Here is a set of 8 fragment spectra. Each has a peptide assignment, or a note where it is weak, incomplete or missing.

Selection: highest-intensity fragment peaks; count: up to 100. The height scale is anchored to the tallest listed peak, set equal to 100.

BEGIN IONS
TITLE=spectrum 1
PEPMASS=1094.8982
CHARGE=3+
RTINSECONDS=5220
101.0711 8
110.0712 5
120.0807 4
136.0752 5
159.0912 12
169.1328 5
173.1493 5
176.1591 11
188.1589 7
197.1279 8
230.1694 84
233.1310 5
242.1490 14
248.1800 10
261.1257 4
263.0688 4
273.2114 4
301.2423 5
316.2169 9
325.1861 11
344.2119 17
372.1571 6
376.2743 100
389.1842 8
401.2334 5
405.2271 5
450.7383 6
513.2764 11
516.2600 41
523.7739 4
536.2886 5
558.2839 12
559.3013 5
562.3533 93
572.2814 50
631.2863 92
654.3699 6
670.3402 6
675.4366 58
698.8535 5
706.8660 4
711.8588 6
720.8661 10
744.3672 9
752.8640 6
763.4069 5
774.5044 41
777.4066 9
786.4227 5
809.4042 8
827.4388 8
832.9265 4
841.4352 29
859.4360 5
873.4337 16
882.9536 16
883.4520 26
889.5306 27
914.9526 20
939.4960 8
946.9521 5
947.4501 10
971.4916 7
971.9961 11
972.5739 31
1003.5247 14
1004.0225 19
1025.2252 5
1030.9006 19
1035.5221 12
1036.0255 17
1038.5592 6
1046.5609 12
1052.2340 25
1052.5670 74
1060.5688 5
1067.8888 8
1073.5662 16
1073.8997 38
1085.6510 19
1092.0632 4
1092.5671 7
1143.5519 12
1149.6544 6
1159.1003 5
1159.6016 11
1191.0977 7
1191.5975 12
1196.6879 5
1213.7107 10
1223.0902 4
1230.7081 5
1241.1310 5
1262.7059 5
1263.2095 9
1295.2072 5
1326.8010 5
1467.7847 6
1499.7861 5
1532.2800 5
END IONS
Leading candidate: (tmt)-NGDDLRQDM(ox)LTLQM(diox)IQLMDVLWK(tmt) - moderate; (tmt)-NGDDLRQDMLTLQM(diox)IQLM(ox)DVLWK(tmt) - very low
Annotation for the first candidate:
immonium Q 101.0711
immonium W 159.0912
intact tag 230.1694
int(M(ox)L-CO) 233.1310
int(LQ) 242.1490
int(M(ox)L) 261.1257
int(DM(ox)) 263.0688
a1 316.2169
b1 344.2119
y1 376.2743
b2 401.2334
b6++ 450.7383
int(DLRQ) 513.2764
b3 516.2600
y2 562.3533
b8++ 572.2814
b4 631.2863
y3 675.4366
b5 744.3672
b11++ 752.8640
y4 774.5044
b12++ 809.4042
b13++ 873.4337
b6-NH3 883.4520
y5 889.5306
parent-CH4SO+++ 1073.5662
parent-CH4SO+++ iso1 1073.8997
b8 1143.5519

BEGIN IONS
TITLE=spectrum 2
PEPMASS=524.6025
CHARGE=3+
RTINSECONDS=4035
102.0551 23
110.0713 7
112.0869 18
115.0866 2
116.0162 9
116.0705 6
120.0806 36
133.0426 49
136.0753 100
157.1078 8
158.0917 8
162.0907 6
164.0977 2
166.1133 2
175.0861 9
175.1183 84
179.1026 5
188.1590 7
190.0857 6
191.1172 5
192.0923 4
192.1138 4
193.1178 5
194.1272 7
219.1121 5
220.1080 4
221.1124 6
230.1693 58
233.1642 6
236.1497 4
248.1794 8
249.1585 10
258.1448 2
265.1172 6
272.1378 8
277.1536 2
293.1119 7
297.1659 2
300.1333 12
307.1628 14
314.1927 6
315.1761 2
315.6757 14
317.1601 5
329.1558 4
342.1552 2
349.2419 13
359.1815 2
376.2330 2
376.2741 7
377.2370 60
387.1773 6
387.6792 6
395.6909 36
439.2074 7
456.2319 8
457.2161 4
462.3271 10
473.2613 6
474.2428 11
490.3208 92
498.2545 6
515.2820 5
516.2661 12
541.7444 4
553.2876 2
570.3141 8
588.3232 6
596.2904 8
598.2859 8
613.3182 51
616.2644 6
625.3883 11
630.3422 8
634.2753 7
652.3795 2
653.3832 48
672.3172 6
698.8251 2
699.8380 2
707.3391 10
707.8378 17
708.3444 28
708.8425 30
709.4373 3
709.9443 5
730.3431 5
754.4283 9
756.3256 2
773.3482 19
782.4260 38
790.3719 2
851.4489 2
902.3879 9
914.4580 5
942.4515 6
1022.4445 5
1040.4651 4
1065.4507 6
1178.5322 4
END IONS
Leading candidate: (tmt)-FLYEC(cam)PW(ox)RR - moderate
Annotation:
immonium E 102.0551
immonium R-NH3 112.0869
immonium F 120.0806
immonium C(cam) 133.0426
immonium Y 136.0753
y1-H2O 157.1078
y1-NH3 158.0917
y2++ 166.1133
y1 175.1183
intact tag 230.1693
int(LY-CO) 249.1585
int(YE-CO) 265.1172
int(PW(ox)-CO) 272.1378
int(LY) 277.1536
int(YE) 293.1119
int(PW(ox)) 300.1333
y4-NH3++ 307.1628
y2-NH3 314.1927
y4++ 315.6757
a1 349.2419
int(W(ox)R) 359.1815
b1 377.2370
y5-NH3++ 387.1773
y5++ 395.6909
int(PW(ox)R) 456.2319
a2 462.3271
b2 490.3208
y3-H2O 515.2820
y3-NH3 516.2661
y7++ 541.7444
y8++ 598.2859
y4-NH3 613.3182
int(C(cam)PW(ox)R) 616.2644
a3 625.3883
y4 630.3422
b3 653.3832
a4 754.4283
y5-NH3 773.3482
b4 782.4260
y5 790.3719
y6-NH3 902.3879
a5 914.4580
b5 942.4515
y7-NH3 1065.4507
y8-NH3 1178.5322

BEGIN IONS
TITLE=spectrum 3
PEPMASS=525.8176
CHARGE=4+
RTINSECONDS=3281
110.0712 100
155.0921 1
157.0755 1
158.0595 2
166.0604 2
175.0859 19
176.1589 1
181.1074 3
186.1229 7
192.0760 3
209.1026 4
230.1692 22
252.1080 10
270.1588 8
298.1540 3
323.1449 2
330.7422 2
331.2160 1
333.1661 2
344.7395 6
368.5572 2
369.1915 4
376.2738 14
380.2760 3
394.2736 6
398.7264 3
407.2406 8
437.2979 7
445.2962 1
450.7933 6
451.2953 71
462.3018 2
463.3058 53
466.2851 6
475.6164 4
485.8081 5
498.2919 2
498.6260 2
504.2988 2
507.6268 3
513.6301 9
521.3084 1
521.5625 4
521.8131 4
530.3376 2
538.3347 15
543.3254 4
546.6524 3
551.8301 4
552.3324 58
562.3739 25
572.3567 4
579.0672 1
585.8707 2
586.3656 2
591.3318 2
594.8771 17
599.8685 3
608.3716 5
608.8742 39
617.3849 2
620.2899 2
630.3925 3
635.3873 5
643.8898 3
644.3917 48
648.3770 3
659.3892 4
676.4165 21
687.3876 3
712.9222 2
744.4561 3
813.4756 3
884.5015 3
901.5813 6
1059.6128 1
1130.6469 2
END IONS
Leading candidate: (tmt)-TK(tmt)VNW(ox)LAHNVSK(tmt) - high
Mods: a TMT 6/10/11-plex tag on the N-terminus, a TMT 6/10/11-plex tag on K2, oxidation on W5 and a TMT 6/10/11-plex tag on K12; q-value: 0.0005; Order not shown by the fragments: none
Annotation:
immonium H 110.0712
int(AH-CO) 181.1074
int(AH) 209.1026
intact tag 230.1692
int(HN) 252.1080
int(AHN) 323.1449
b1 331.2160
b2++ 344.7395
y1 376.2738
b3++ 394.2736
y5-NH3++ 398.7264
y5++ 407.2406
y2-H2O 445.2962
b4++ 451.2953
y2 463.3058
b8+++ 475.6164
b9+++ 513.6301
parent-H2O++++ 521.3084
parent-NH3++++ 521.5625
parent-NH3++++ iso1 521.8131
b5-H2O++ 543.3254
b10+++ 546.6524
b5++ 552.3324
y3 562.3739
y8-H2O++ 591.3318
b6-H2O++ 599.8685
b6++ 608.8742
b7-H2O++ 635.3873
b7++ 644.3917
y4-NH3 659.3892
y4 676.4165
b8++ 712.9222
y5 813.4756
b4 901.5813

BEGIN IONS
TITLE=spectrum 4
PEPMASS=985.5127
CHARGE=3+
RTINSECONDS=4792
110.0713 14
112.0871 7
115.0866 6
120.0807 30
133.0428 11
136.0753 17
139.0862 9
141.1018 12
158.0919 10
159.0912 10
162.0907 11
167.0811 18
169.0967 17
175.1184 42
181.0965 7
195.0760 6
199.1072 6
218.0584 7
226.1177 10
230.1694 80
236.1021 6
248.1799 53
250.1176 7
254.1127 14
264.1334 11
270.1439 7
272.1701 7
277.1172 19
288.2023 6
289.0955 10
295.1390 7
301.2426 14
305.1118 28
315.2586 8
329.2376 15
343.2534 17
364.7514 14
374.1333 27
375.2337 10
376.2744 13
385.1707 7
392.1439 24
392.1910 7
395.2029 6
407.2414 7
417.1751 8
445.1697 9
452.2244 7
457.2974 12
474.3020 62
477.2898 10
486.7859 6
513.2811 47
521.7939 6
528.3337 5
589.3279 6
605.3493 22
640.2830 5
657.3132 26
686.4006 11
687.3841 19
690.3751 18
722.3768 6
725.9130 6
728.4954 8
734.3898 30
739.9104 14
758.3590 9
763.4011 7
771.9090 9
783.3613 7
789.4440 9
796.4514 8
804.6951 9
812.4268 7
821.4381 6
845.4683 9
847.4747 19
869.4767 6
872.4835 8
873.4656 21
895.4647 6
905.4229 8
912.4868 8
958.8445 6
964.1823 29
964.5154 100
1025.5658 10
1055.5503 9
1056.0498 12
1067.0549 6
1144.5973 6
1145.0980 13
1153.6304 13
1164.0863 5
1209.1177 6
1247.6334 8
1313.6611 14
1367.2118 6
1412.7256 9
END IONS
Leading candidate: (tmt)-VQAERPDTM(ox)LGVVC(cam)GALH(ox)VADVSLR - moderate
Annotation:
immonium H 110.0713
immonium R-NH3 112.0871
immonium C(cam) 133.0428
y1-NH3 158.0919
y1 175.1184
intact tag 230.1694
y2 288.2023
int(C(cam)GA) 289.0955
a1 301.2426
b1 329.2376
y3 375.2337
int(GALH(ox)) 395.2029
b5++ 407.2414
b2 457.2974
y4 474.3020
b7++ 513.2811
b3 528.3337
y5 589.3279
b11++ 722.3768
b12-NH3++ 763.4011
b12++ 771.9090
b5-NH3 796.4514
b13++ 821.4381
y8-NH3 895.4647
y8 912.4868
parent-CH4SO+++ 964.1823
y11 1153.6304
y12 1313.6611
y13 1412.7256

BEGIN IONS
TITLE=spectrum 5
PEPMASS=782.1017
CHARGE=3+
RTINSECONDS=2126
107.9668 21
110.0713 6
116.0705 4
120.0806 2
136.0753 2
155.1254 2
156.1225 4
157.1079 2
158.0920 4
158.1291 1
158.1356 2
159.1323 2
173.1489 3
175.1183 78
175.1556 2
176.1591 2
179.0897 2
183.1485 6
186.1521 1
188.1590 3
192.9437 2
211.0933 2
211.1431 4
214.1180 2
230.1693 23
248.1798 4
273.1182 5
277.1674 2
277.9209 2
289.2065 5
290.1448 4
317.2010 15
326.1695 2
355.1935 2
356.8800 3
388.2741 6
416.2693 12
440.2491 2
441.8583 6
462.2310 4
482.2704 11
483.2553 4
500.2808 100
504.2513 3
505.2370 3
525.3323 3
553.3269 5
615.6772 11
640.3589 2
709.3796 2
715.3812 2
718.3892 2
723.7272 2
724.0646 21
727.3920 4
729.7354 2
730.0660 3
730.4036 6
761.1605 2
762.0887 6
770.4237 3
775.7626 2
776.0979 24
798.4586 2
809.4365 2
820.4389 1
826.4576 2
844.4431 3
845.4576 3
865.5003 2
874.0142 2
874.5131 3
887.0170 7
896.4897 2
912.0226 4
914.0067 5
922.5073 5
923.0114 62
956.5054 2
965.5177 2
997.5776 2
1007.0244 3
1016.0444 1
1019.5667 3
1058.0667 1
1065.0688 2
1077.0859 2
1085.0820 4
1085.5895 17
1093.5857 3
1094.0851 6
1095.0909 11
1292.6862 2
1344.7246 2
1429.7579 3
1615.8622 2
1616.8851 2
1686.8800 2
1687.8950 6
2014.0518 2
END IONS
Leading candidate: (tmt)-SVHSSVPLLNSK(tmt)DPIDR, carrying a sodium ion in place of a proton (+21.982 Da) at an undetermined site - high
From protein: Acetyl-CoA carboxylase 1 (Acaca, Q5SWU9); Protein's organism: Mus musculus
Annotation:
immonium H 110.0713
y1-H2O 157.1079
y1-NH3 158.0920
y1 175.1183
int(PL-CO) 183.1485
int(PL) 211.1431
intact tag 230.1693
y2-NH3 273.1182
b3++ 277.1674
a1 289.2065
y2 290.1448
b1 317.2010
int(PID) 326.1695
b5-H2O++ 355.1935
a2 388.2741
b2 416.2693
y4-H2O 482.2704
y4-NH3 483.2553
y4 500.2808
a3 525.3323
b3 553.3269
b4 640.3589
b5-H2O 709.3796
b5 727.3920
parent-H2O+++ 776.0979
a6 798.4586
b6 826.4576
y14++ 896.4897
b13-H2O++ 914.0067
b13++ 923.0114
y15-NH3++ 956.5054
b15-NH3++ 1019.5667
b16-NH3++ 1077.0859
b16++ 1085.5895

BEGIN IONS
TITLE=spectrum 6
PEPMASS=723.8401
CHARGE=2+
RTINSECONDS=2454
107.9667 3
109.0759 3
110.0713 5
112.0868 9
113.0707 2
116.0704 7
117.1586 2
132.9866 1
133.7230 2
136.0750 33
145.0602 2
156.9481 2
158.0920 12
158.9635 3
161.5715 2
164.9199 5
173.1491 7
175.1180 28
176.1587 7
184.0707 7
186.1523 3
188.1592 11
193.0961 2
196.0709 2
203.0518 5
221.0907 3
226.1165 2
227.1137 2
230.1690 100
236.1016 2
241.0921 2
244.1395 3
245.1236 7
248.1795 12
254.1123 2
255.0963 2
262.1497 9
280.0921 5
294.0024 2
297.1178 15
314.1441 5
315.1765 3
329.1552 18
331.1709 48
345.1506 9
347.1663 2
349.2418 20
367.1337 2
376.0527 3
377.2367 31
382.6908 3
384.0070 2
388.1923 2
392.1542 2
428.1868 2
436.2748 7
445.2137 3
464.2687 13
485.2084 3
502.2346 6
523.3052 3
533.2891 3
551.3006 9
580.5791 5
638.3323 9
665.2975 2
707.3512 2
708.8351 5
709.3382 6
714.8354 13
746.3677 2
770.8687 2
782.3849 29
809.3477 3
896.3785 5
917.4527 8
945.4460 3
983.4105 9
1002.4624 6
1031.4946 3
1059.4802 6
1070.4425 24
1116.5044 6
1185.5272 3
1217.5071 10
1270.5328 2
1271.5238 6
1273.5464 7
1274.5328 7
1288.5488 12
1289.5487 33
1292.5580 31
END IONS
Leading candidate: (tmt)-FSSSSGYGGGS(-h2o)SR - moderate; (tmt)-FSSSSGYGGGSS(-h2o)R - very low
From protein: Keratin, type I cytoskeletal 9 (KRT9, P35527); Protein's organism: Homo sapiens
Annotation for the first candidate:
immonium R-NH3 112.0868
immonium Y 136.0750
int(SG) 145.0602
y1-NH3 158.0920
y1 175.1180
int(GGS(-h2o)) 184.0707
int(GY-CO) 193.0961
int(GY) 221.0907
intact tag 230.1690
int(GGGS(-h2o)) 241.0921
y2-H2O 244.1395
y2-NH3 245.1236
y2 262.1497
y3-NH3 314.1441
y3 331.1709
a1 349.2418
b1 377.2367
y4 388.1923
y5-NH3 428.1868
a2 436.2748
y5 445.2137
b2 464.2687
y6-NH3 485.2084
y6 502.2346
a3 523.3052
b3-H2O 533.2891
b3 551.3006
b4 638.3323
y7 665.2975
b5-H2O 707.3512
parent-H2O++ 714.8354
b6 782.3849
y9 809.3477
y10 896.3785
a7 917.4527
b7 945.4460
y11 983.4105
b8 1002.4624
a9 1031.4946
b9 1059.4802
y12 1070.4425
b10 1116.5044
b11 1185.5272

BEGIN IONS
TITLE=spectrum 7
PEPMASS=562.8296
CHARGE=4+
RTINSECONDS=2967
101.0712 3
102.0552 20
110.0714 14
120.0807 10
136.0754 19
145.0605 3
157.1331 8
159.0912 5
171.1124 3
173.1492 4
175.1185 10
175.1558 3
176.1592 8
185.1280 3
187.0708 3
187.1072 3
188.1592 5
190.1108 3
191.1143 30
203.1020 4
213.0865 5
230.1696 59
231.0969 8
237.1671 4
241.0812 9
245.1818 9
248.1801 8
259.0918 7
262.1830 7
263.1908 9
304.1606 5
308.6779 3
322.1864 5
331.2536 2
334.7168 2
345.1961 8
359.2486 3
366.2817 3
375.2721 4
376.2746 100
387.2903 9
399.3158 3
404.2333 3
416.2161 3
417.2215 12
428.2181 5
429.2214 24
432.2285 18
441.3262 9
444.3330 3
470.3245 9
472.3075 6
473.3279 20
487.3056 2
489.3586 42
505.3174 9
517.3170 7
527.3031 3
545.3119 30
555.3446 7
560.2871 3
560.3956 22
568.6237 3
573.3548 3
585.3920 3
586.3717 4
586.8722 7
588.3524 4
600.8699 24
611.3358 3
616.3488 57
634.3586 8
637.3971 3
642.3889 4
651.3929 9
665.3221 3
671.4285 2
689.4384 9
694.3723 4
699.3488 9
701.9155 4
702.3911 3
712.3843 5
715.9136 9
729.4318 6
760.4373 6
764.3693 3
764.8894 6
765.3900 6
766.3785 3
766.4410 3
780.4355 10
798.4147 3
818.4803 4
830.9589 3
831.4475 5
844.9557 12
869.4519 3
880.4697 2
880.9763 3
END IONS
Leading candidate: none found

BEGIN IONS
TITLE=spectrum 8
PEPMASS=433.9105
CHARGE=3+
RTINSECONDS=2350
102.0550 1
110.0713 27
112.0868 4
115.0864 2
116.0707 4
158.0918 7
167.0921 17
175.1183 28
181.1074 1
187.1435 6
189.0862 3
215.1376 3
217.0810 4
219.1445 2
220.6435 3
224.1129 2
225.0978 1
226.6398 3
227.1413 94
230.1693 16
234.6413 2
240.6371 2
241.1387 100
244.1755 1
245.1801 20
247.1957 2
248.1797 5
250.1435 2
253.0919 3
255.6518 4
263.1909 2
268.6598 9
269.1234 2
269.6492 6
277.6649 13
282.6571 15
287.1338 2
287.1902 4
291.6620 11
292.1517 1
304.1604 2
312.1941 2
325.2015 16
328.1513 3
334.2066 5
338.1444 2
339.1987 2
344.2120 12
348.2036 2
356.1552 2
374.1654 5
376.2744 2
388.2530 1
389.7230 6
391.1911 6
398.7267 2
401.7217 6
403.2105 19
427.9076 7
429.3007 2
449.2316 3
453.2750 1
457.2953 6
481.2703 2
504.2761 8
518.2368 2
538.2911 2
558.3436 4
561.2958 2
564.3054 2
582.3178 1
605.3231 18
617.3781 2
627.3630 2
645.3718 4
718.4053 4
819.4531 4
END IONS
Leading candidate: (tmt)-GH(cam)TLTLSER - moderate
Annotation:
immonium E 102.0550
immonium H 110.0713
immonium R-NH3 112.0868
y1-NH3 158.0918
y1 175.1183
int(TL-CO) 187.1435
int(SE-CO) 189.0862
int(TL) 215.1376
int(SE) 217.0810
intact tag 230.1693
b2++ 241.1387
b3-H2O++ 282.6571
y2-NH3 287.1338
b1 287.1902
b3++ 291.6620
y2 304.1604
b4-H2O++ 339.1987
b4++ 348.2036
y3-NH3 374.1654
b5-H2O++ 389.7230
y3 391.1911
b5++ 398.7267
y7-NH3++ 401.7217
parent-H2O+++ 427.9076
a2 453.2750
b2 481.2703
y4 504.2761
b3-H2O 564.3054
b3 582.3178
y5 605.3231
y6 718.4053
y7 819.4531

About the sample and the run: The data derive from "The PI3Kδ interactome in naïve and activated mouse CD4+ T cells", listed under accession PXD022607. The origin of the sample is Mus musculus. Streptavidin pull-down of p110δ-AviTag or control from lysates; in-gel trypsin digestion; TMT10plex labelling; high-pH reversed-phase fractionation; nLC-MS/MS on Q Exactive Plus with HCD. Sample details: material: CD4+ T cell blasts; extract: streptavidin affinity purification; mixed: p110δ-AviTag vs control pull-down, unstimulated vs TCR-stimulated. Digestion: trypsin. The peptide ions were fragmented by HCD; the mass spectrometer was Q Exactive Plus.